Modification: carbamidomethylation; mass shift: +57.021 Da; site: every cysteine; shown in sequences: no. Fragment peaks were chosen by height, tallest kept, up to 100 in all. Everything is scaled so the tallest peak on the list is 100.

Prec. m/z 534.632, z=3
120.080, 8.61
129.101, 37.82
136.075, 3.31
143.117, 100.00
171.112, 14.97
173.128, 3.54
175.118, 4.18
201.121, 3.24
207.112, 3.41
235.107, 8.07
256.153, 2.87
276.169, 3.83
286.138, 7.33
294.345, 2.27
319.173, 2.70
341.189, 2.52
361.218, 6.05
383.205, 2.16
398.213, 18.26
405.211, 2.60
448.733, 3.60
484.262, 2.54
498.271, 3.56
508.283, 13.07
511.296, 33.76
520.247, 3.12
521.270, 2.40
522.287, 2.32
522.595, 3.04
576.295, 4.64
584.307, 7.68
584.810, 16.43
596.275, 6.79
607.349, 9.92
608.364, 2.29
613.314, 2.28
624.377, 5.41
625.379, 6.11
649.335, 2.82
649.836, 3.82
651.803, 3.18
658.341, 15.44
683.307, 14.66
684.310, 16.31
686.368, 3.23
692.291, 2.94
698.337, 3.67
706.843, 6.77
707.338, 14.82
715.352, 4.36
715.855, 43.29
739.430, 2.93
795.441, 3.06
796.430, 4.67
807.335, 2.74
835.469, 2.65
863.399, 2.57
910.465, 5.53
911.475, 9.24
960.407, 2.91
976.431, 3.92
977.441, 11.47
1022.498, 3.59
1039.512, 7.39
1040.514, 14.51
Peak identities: {"y1 +R": 175.118, "y3 +VS": 361.218, "y4 +F": 508.283, "y5 +V": 607.349, "y7 +EV": 835.469, "b2++ +KK": 129.101, "b7++": 448.733, "b8++ +V": 498.271, "imm. F": 120.080}
Proposed peptides:
  KKHPEFEVVFVSR - 99%
PTMs: none
Calculated mass: 1600.8726 Da
Share of listed intensity explained: 15%
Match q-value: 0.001
Protein's organism: Caenorhabditis elegans
Order not shown by the fragments: H3-F6, V11-S12

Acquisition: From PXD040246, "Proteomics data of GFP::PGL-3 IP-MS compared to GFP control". The material is from Caenorhabditis elegans. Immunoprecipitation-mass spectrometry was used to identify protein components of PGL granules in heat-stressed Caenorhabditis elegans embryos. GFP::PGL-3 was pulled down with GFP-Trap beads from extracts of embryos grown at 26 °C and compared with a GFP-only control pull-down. For digestion, trypsin was used. For these measurements the instrument was Orbitrap Exploris 480 and fragmentation was done by HCD.